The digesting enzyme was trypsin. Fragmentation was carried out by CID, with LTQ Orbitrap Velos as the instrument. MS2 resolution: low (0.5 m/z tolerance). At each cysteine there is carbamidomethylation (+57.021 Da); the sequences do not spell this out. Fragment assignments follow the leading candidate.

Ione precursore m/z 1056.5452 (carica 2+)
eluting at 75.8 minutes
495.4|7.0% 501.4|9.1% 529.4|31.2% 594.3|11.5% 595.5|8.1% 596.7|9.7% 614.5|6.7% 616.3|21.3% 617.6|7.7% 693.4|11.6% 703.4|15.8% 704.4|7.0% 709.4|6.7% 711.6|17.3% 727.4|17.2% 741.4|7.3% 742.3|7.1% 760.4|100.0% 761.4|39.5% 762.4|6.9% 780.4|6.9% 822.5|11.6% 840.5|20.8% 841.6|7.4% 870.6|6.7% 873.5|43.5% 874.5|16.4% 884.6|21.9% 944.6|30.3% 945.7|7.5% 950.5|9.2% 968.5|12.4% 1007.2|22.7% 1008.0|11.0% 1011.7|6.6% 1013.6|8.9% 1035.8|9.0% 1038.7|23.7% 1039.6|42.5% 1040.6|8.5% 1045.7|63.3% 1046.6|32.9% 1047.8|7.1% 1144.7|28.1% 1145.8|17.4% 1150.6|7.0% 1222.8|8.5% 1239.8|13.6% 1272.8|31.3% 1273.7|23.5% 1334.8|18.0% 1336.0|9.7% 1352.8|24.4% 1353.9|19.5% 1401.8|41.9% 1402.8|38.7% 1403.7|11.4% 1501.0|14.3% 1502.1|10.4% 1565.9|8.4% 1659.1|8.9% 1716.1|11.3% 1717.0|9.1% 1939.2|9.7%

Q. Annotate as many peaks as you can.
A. 529.4 = y4, 616.3 = y5, 703.4 = y6, 760.4 = y7, 873.5 = y8, 944.6 = y9, 1045.7 = y10, 1144.7 = y11, 1272.8 = y12, 1401.8 = y13, 1501.0 = y14, 1659.1 = y16, 1716.1 = y17, 1007.2 = y20++, 711.6 = b8, 840.5 = b9, 968.5 = b10, 1239.8 = b13, 1352.8 = b14, 594.3 = b7-H2O, 693.4 = b8-H2O, 822.5 = b9-H2O, 950.5 = b10-H2O, 1150.6 = b12-H2O, 1334.8 = b14-H2O, 1565.9 = b17-H2O, 704.4 = y6 M+1, 761.4 = y7 M+1, 841.6 = b9 M+1, 874.5 = y8 M+1, 945.7 = y9 M+1, 1046.6 = y10 M+1, 1145.8 = y11 M+1, 1273.7 = y12 M+1, 1353.9 = b14 M+1, 1402.8 = y13 M+1, 1502.1 = y14 M+1, 1717.0 = y17 M+1

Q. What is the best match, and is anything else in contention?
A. VPAEGGTVEQVTALGSSPAWR
Est. probability: 0.99
Competing matches: none in contention

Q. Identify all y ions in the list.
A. y4, y5, y6, y7, y8, y9, y10, y11, y12, y13, y14, y16, y17 and y20.